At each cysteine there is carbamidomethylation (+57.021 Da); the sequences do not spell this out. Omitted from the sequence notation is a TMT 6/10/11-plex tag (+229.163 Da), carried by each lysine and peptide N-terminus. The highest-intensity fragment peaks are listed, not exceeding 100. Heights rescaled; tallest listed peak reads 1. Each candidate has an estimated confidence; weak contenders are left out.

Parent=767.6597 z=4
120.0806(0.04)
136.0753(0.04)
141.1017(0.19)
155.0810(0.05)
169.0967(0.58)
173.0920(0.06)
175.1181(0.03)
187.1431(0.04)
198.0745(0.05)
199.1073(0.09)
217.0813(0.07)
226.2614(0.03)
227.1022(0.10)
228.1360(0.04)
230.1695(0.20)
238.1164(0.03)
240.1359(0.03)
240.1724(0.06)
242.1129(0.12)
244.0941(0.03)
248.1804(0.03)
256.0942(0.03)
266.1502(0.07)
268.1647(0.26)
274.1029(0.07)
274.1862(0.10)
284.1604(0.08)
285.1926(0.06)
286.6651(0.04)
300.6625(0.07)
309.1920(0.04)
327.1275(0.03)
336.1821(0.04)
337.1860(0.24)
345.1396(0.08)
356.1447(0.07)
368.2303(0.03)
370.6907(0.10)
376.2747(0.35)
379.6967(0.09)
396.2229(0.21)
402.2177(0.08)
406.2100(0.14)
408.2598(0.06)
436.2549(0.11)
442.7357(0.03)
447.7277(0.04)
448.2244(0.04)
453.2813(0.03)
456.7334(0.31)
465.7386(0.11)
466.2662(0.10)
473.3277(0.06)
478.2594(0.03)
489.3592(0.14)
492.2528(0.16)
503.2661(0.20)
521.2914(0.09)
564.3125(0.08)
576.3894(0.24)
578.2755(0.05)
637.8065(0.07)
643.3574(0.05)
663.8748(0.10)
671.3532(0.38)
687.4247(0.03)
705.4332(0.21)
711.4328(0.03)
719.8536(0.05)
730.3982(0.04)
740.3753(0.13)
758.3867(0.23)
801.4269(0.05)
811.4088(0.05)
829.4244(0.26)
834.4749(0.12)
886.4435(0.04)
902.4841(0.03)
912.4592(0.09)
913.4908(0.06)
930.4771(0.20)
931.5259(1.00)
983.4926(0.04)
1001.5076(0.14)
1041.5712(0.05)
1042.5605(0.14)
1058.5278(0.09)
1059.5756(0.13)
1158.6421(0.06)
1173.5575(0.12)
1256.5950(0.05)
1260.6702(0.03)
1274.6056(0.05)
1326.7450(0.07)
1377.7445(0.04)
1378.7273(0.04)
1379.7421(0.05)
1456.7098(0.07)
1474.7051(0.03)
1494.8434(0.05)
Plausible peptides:
1. GDTPASATAGDTLSVPAPAVQPEESLK (99%)
Mods: only the fixed ones
Monoisotopic mass: 3066.6127 Da
Intensity explained: 75%
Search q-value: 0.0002
Measured neutral mass: 3066.610 Da
Order taken from the database: G1-D2, P4-A5, L13-S14, P16-A17, P18-A19
Annotated peaks: 141.10: internal PA-CO, 155.08: internal AT-H2O, 169.10: internal PA, 173.09: internal AT, 199.11: internal TP, 217.08: internal DT, 227.10: internal PE, 228.14: internal VQ, 230.17: cleaved tag, 240.14: internal APA, 244.09: internal AGD, 256.09: internal GDT-H2O, 266.15: internal PAP, 268.16: internal VPA, 274.10: internal GDT, 284.16: internal SVP, 337.19: internal PAPA, 345.14: internal TAGD, 356.14: internal PEE, 376.27: y1, 396.22: internal PAVQ, 402.22: b2, 436.25: internal PAPAV, 466.27: y6++, 489.36: y2, 503.27: b3, 521.29: y7-H2O++, 564.31: internal PAPAVQ, 576.39: y3, 643.36: a5, 663.87: y10++, 671.35: b5, 687.42: y4-H2O, 705.43: y4, 740.38: b6-H2O, 758.39: b6, 801.43: a7, 811.41: b7-H2O, 829.42: b7, 834.47: y5, 912.46: b8-H2O, 930.48: b8, 931.53: y6, 983.49: b9-H2O, 1001.51: b9, 1041.57: y7-H2O, 1042.56: y7-NH3, 1058.53: b10, 1059.58: y7, 1158.64: y8, 1173.56: b11, 1256.60: b12-H2O, 1274.61: b12, 1326.75: y10, 1456.71: b14-H2O, 1474.71: b14, 1494.84: y12

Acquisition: Sampled organism(s): Homo sapiens. Experimental condition: strain: SaOS-2; material: osteosarcoma cells; tmt mix: MST4 overexpression and empty vector control, three replicates each. The protein sample was treated with trypsin for digestion. Setup: Orbitrap Fusion, HCD.